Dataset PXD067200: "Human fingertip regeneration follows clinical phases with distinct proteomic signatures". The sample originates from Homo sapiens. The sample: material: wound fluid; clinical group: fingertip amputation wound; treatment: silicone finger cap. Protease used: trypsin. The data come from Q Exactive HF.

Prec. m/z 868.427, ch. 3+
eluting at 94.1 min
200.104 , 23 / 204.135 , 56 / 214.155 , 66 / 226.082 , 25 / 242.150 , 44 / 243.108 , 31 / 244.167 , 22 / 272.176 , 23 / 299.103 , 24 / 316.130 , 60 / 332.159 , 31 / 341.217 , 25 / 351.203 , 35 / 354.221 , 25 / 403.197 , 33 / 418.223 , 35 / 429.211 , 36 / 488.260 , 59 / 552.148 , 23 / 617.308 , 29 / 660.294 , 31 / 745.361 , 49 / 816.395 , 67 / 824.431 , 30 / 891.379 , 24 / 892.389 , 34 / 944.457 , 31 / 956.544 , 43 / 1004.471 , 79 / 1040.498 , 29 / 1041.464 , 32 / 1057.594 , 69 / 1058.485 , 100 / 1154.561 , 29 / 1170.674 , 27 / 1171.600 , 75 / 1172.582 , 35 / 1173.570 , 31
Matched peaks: internal-QA at 200.104 | y(2) at 204.135 | internal-NQ at 243.108 | internal-WE at 316.130 | internal-LLN at 341.217 | y(3) at 351.203 | internal-IWE at 429.211 | y(4) at 488.260 | y(5) at 617.308 | b(11)^2 at 660.294 | y(6) at 745.361 | y(7) at 816.395 | b(8) at 891.379 | y(8) at 944.457 | b(9) at 1004.471 | y(9)-H2O at 1040.498 | y(9)-NH3 at 1041.464 | y(9) at 1058.485 | y(10)-NH3 at 1154.561 | y(10) at 1171.600
Sequence: (cam)-SM(ox)GGKEDLIWELLNQAQEHFGK
Estimated probability: 40%
Other contenders: SM(ox)GGK(cam)EDLIWELLNQAQEHFGK, probability 15%; SM(ox)GGKED(cam)LIWELLNQAQEHFGK, probability 10%; SM(ox)GGKE(cam)DLIWELLNQAQEHFGK, probability 10%; other, probability 25%
Measured neutral mass: 2602.259 Da